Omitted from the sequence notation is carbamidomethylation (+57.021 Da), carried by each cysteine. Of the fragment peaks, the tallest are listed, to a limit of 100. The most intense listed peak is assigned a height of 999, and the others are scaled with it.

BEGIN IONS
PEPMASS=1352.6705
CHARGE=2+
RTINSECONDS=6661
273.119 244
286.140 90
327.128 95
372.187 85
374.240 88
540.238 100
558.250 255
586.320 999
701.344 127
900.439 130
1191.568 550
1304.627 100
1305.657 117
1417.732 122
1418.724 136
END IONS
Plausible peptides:
- SGQVDAVTTDEAILIGYAAQDPDNLK (90%)
Calculated mass: 2703.3239 Da
Error: +0.9 ppm
Explained intensity: 93%
Backbone bonds with an ion: 9 of 25
Assignments: 586.320 [y5], 1191.568 [y11], 558.250 [b6], 273.119 [b3], 1418.724 [y13 13C], 900.439 [y8], 701.344 [y6], 1417.732 [y13], 540.238 [b6-H2O], 327.128 [internal PDN], 286.140 [internal VDA], 374.240 [y3], 372.187 [b4]

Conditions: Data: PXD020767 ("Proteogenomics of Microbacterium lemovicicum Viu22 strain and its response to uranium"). The sample was sourced from Microbacterium sp. LEw-1055. Sample conditions: strain: Viu22. Proteins were digested with trypsin. Instrument: Q Exactive HF.